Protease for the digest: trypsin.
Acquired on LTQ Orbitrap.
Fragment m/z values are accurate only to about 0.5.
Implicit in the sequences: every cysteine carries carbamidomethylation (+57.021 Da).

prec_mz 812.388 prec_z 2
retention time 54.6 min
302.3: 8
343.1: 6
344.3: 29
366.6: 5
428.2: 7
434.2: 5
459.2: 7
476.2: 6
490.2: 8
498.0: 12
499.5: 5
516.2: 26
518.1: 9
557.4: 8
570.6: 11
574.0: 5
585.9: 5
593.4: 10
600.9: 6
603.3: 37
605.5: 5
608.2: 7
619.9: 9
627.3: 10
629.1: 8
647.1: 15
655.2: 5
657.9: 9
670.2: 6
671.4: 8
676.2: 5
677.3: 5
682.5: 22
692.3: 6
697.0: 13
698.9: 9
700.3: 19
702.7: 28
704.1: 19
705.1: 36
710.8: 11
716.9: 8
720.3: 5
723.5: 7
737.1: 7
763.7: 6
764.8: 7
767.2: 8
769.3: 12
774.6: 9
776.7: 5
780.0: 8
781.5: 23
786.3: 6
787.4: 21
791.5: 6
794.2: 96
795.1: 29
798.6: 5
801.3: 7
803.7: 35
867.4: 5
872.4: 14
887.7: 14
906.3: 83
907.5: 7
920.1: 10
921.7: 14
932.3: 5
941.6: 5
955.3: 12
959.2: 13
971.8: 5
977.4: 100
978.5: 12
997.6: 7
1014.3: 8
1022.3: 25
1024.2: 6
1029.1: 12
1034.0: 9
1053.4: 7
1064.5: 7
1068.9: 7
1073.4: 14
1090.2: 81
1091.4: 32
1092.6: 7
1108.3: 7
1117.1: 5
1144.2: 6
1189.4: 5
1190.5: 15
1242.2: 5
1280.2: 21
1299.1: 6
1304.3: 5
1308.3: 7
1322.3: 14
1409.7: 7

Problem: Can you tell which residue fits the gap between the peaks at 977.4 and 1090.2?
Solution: Difference 112.8, in line with leucine or isoleucine (L/I) (residue mass 113.1).

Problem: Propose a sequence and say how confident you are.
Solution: TLSTMIASDTSGDYR[Label:13C(6)] (confidence 0.99)

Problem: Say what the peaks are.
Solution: 302.3 -> b_3; 344.3 -> y_2; 459.2 -> y_3; 516.2 -> y_4 or b_5-H2O; 603.3 -> y_5; 629.1 -> b_6-H2O; 647.1 -> b_6; 700.3 -> b_7-H2O; 704.1 -> y_6; 705.1 -> y_13^2+; 787.4 -> b_8-H2O; 801.3 -> y_7-H2O; 803.7 -> prec-H2O^2+; 906.3 -> y_8; 907.5 -> y_8 isotope; 977.4 -> y_9; 978.5 -> y_9 isotope; 1073.4 -> y_10-NH3; 1090.2 -> y_10; 1091.4 -> y_10 isotope; 1322.3 -> y_12

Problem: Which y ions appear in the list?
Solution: y2, y3, y5, y6, y8, y9, y10, y12 and y13.

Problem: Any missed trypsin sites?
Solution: It has none.

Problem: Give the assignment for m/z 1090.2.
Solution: m/z 1090.2 is identified as y_10, representing the last 10 residues (IASDTSGDYR), charge 1+.

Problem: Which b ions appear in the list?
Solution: b3 and b6.